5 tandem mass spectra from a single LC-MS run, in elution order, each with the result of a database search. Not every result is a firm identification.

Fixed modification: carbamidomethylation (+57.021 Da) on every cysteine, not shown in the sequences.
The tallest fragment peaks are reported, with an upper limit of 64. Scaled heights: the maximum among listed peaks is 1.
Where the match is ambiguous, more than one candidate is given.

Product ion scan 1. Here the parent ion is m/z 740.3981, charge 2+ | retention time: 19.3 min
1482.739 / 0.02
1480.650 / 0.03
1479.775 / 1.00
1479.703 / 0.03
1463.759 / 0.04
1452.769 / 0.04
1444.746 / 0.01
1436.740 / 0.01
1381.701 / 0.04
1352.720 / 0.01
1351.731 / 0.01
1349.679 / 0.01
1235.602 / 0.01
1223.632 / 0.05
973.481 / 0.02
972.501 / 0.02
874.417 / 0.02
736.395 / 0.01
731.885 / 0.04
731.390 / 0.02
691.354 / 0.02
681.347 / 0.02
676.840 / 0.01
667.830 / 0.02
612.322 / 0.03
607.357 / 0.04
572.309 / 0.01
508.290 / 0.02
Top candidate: KEHLVEATNT[-18.0106]EVK
Confidence: very weak, 20%
Could also be: KEHLVEATNTE[-18.0106]VK, very weak, 10%
Too few site-determining ions to place the modification firmly.
Precursor neutral mass: 1478.782 Da
Fragment annotation under the best match: b4 at 508.29, y5 at 572.31, b5 at 607.36, y12-NH3²⁺ at 667.83, prec-H2O²⁺ at 731.39, prec-NH3²⁺ at 731.89, b6 at 736.40, y9 at 972.50, prec at 1479.78

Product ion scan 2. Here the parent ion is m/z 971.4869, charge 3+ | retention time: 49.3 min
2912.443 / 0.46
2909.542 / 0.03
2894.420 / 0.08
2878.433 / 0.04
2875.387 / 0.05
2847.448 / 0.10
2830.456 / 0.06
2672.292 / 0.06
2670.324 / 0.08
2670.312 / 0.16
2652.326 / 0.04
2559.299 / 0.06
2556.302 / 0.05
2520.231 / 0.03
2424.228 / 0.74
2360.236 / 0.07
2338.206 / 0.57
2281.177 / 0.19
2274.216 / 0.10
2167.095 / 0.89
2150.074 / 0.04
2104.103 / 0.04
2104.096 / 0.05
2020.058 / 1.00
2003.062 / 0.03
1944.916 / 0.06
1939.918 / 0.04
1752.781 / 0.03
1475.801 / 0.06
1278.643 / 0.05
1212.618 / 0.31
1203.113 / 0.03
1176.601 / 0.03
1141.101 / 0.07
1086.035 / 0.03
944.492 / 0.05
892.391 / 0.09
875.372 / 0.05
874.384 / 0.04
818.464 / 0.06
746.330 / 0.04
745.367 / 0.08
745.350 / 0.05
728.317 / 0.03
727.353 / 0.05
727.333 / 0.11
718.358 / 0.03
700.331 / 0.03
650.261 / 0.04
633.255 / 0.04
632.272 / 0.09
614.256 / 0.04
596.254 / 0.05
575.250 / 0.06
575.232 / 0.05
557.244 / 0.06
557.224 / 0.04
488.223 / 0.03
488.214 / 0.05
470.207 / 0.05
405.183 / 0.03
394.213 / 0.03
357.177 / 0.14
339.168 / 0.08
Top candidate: EINMSGIM[+15.9949]PGNYIISVETQTQTVNKK with an M+1 precursor
Confidence: moderate, 65%
Could also be: EINMSGIM[+15.9949]PGN[+0.9840]YIISVETQTQTVNKK, very weak, 20%
A deamidated peptide is hard to tell from a heavier isotope of the unmodified one.
Taxon: Chryseobacterium nematophagum | Precursor neutral mass: 2911.439 Da (M+1 peak)
Fragment annotation under the best match: b3-H2O at 339.17, b3 at 357.18, b4-H2O at 470.21, b4 at 488.21, b5-H2O at 557.24, b5 at 575.25, b6-H2O at 614.26, b6 at 632.27, b7-H2O at 727.35, b7-NH3 at 728.32, b7 at 745.35, y7 at 818.46, b8-H2O at 874.38, b8-NH3 at 875.37, b8 at 892.39, y10 at 1176.60, y22²⁺ at 1212.62, y13 at 1475.80, y18-NH3 at 2003.06, y18 at 2020.06, y19-NH3 at 2150.07, y19 at 2167.10, y22-CH4SO at 2360.24, y22 at 2424.23, y24-NH3 at 2652.33

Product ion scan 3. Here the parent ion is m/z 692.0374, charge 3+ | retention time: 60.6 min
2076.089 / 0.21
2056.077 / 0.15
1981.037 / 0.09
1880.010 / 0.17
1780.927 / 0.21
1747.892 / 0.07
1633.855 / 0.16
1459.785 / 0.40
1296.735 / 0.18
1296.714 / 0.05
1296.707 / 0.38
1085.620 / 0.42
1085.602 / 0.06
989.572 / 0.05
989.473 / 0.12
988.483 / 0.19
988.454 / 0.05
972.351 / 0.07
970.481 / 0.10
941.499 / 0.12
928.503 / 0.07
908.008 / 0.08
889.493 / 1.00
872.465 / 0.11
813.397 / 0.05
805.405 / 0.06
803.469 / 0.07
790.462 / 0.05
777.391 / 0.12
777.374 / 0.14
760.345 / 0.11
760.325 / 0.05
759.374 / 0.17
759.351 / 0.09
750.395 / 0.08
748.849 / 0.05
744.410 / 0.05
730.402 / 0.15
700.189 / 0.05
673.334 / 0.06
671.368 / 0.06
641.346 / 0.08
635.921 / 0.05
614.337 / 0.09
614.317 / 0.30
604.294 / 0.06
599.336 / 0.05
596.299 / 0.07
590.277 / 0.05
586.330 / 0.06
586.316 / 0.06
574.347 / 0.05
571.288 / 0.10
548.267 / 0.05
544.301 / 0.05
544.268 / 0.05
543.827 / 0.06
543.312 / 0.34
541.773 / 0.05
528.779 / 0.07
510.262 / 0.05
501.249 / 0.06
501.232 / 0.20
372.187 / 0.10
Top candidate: NSGIQ[+0.9840]IYPNPVSDILNVTK with an M+1 precursor
Confidence: strong, 85%
Could also be: none
Modifications: deamidation on Q5 | Matched intensity: 50% | Precursor neutral mass: 2073.090 Da (M+1 peak)
Fragment annotation: b4 at 372.19, b5 at 501.23, y10²⁺ at 543.31, y5 at 574.35, a6 at 586.32, b6-H2O at 596.30, b6 at 614.32, y13²⁺ at 730.40, b7-H2O at 759.37, b7-NH3 at 760.35, b7 at 777.37, y8-NH3 at 872.47, y8 at 889.49, y16²⁺ at 908.01, b9-H2O at 970.48, b9 at 988.48, y10 at 1085.62, y12 at 1296.71, y13 at 1459.79

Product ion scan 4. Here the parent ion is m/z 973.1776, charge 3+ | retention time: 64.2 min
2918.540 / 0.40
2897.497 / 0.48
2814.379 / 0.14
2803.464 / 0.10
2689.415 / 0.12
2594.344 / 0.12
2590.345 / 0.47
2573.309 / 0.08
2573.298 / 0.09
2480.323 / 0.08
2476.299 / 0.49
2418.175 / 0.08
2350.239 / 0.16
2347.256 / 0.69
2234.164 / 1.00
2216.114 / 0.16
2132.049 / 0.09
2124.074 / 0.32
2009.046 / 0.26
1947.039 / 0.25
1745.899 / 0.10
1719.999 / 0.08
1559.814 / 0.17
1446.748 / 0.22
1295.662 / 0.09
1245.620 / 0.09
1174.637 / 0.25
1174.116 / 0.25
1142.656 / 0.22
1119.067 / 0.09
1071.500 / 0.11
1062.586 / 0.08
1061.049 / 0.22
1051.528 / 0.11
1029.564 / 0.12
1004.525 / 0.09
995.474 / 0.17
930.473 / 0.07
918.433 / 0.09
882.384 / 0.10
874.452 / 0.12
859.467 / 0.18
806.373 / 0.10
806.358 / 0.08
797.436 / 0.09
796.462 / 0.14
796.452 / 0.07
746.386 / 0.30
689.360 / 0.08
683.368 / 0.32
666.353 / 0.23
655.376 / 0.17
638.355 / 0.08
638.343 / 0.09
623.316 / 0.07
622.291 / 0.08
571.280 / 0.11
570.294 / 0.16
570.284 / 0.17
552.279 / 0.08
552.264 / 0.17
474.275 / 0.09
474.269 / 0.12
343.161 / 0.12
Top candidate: LNVNELINGNYLISLDLDNGQKVTEK with an M+1 precursor
Confidence: weak, 40%
Could also be: LNVNELINGN[+0.9840]YLISLDLDNGQKVTEK, very weak, 30%; LNVNELIN[+0.9840]GNYLISLDLDNGQKVTEK, very weak, 15%
Precursor neutral mass: 2916.511 Da (M+1 peak)
Fragment annotation under the best match: internal VNE at 343.16, b5-H2O at 552.28, b5 at 570.28, a6 at 655.38, b6-NH3 at 666.35, b6 at 683.37, b7 at 796.45, y19²⁺ at 1061.05, y21²⁺ at 1174.12, y23²⁺ at 1295.66, y13 at 1446.75, y14 at 1559.81, y20-H2O at 2216.11, y20 at 2234.16, y21 at 2347.26, y22 at 2476.30, y23-NH3 at 2573.31, y23 at 2590.35, y24 at 2689.42, y25 at 2803.46

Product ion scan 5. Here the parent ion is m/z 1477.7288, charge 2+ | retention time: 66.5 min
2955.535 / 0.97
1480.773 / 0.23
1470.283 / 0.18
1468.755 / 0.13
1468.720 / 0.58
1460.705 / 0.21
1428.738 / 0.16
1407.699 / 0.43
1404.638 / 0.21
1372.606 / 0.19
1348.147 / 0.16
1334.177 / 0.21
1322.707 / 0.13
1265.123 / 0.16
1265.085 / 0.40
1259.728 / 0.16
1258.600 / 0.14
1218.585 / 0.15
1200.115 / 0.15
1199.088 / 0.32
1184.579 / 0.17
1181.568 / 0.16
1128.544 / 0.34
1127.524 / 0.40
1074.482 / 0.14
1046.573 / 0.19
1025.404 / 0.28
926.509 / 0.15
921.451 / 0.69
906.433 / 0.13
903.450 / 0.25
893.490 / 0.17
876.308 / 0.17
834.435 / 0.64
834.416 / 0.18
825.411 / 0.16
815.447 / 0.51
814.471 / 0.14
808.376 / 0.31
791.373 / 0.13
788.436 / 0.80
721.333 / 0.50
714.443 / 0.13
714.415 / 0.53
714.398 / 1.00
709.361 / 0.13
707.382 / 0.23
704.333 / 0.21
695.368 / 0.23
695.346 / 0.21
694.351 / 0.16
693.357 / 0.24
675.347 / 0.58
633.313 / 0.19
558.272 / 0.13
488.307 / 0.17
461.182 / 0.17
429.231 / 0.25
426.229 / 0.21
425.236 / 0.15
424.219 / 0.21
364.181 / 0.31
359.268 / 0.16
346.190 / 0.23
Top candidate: DILTDYLSPEFIQDMQTQTPEQ[+0.9840]IVK with an M+1 precursor
Confidence: strong, 85%
Could also be: none
Modifications: deamidation on Q22 | Matched intensity: 29% | Taxon: Chryseobacterium nematophagum | Precursor neutral mass: 2953.443 Da (M+1 peak)
Fragment annotation: y3 at 359.27, internal YLS at 364.18, b4-H2O at 425.24, y4 at 488.31, b5 at 558.27, y6 at 714.40, b6 at 721.33, y7 at 815.45, b7 at 834.42, b8-H2O at 903.45, b8 at 921.45, b12 at 1407.70, prec-NH3²⁺ at 1468.72

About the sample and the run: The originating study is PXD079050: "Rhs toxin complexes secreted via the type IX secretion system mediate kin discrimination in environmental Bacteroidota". Taxon: Chryseobacterium nematophagum. Overnight culture supernatants were filtered and proteins precipitated with TCA, then digested with trypsin by FASP. Peptides were run by nanoLC on a C18 Aurora column coupled to a timsTOF HT in DDA-PASEF mode. The enzyme used for digestion was trypsin. For these measurements the instrument was timsTOF HT.